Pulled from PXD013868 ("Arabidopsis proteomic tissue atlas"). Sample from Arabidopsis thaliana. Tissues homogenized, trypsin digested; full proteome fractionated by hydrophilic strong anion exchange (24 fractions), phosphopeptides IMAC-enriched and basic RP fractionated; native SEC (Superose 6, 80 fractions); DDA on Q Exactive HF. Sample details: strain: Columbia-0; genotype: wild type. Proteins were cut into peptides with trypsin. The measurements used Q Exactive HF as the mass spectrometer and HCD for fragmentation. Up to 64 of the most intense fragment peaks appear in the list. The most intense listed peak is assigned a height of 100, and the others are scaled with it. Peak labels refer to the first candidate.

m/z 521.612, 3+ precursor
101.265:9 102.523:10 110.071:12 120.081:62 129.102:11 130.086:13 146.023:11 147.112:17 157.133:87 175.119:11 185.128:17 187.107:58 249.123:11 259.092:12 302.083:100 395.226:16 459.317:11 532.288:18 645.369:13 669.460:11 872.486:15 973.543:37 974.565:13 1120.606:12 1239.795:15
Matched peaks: y1 +K (147.112); y3 +TF (395.226); y4 +H (532.288); y5 +L (645.369); y7 +NL (872.486); y8 +T (973.543); y9 +F (1120.606); b2 +LA (185.128); y1-H2O (129.102); y1-NH3 (130.086); a2 (157.133); int(FT) (249.123); int(EE) (259.092); H immonium (110.071); F immonium (120.081)
Proposed sequence: LAEEFTNLLHTFK, 99%
Mods: none
Chemical formula: C73H111N17O21
Monoisotopic mass: 1561.8140 Da
Share of listed intensity explained: 59%
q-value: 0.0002
Neutral mass: 1561.814 Da
Stretches of unproven order: L1-A2, N7-L8, T11-F12